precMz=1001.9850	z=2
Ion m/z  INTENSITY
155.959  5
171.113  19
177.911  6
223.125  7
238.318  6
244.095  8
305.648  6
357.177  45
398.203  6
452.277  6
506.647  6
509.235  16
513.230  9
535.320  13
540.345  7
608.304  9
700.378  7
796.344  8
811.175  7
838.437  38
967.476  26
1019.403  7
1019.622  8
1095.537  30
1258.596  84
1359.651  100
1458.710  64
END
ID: LGADSTVTYQESTDQFIK 0.99
Modified residues: none
Theoretical neutral mass: 2001.9531 Da
Precursor error: +1.2 ppm
Matched intensity: 77%
Peak identities: [(171.113, "b2"), (244.095, "internal DQ"), (357.177, "b4"), (535.320, "y4"), (838.437, "y7"), (967.476, "y8"), (1095.537, "y9"), (1258.596, "y10"), (1359.651, "y11"), (1458.710, "y12")]

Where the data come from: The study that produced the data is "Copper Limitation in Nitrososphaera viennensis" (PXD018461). Sample from Nitrososphaera viennensis EN76. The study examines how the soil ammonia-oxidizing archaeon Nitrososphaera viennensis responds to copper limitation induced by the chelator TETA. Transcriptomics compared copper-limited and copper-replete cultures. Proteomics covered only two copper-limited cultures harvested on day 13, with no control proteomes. Conditions of this sample: strain: EN76; material: cells; treatment: copper limitation (TETA chelator); time: 13 days; extract: TRIzol protein extract. Proteins were proteolysed with trypsin. The mass spectrometer was Q Exactive Plus. Peaks come from MaxQuant's processed lists, in which most multiply charged fragments are given as 1+.